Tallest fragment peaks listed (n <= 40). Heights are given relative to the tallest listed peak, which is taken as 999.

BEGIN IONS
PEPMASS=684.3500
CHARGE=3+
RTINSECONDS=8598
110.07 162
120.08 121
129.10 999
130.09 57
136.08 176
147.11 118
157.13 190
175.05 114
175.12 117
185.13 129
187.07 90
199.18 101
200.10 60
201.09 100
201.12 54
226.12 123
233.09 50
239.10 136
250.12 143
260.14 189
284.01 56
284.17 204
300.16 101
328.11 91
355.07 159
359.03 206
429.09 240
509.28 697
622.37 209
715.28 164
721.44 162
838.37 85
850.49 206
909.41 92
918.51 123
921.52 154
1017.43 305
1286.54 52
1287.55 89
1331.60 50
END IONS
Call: (carb)-MKPGATGESDLAEVLPQHK
Match confidence: 99%
PTMs: carbamylation on the N-terminus
Calculated mass: 2050.0153 Da
Bond coverage: 9 of 18
Organism: Homo sapiens
Order not fixed by the main ion series: K2-D10, P16-Q17
Peak annotations:
110.07: immonium H
129.10: y1-H2O
130.09: y1-NH3
147.11: y1
175.05: b1
226.12: int PGA
284.17: y2
300.16: int DLA
509.28: y4
622.37: y5
721.44: y6
850.49: y7
921.52: y8
1017.43: b10

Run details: The sample analysed here came from Homo sapiens. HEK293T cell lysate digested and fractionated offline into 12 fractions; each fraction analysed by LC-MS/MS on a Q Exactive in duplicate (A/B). Proteolysis was carried out with trypsin. Peptide fragmentation: HCD.